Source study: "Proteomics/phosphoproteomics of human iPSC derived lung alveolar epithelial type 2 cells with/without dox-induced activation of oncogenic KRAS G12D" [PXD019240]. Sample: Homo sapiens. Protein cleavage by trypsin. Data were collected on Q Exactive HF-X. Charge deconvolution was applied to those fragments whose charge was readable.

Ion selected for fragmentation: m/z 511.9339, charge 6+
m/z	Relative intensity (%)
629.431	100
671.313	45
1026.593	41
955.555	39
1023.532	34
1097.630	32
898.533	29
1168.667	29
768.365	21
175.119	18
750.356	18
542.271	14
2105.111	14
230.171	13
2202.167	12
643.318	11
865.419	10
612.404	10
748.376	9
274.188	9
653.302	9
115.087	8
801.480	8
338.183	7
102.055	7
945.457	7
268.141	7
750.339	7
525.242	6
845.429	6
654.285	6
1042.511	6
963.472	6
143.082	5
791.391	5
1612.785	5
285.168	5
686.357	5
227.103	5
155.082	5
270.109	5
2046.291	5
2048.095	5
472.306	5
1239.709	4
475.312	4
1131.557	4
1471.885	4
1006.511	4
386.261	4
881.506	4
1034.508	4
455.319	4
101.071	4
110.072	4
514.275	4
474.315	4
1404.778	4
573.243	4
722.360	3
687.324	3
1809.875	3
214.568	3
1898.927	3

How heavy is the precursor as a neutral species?
Subtract 1.00728 from the m/z and multiply the result by 6: 3065.560 Da.

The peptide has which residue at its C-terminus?
It is arginine (R).

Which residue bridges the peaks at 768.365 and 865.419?
A difference of 97.054 is observed; it matches proline (P), residue mass 97.053.

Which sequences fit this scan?
QRQEEPPPGPQRPDQSAAAAGPGDPK(tmt)R 0.99

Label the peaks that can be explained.
y1	175.119
y3	629.431
y5	801.480
y6	898.533
y7	955.555
y8	1026.593
y9	1097.630
y10	1168.667
y11	1239.709
y18	2048.095
y19	2105.111
y20	2202.167
b2	285.168
b4	542.271
b5	671.313
b6	768.365
b7	865.419
b14	1612.785
b17	1898.927
y3-NH3	612.404
y6-NH3	881.506
b2-NH3	268.141
b4-NH3	525.242
b5-H2O	653.302
b5-NH3	654.285
b6-H2O	750.356
b16-H2O	1809.875
a1	101.071
a4	514.275
a5	643.318
internal-AA-CO	115.087
internal-AA	143.082
internal-PG	155.082
internal-EP	227.103
internal-PGD	270.109
internal-PK(tmt)	455.319
internal-PQRPDQ	722.360
imm E	102.055
tag ion	230.171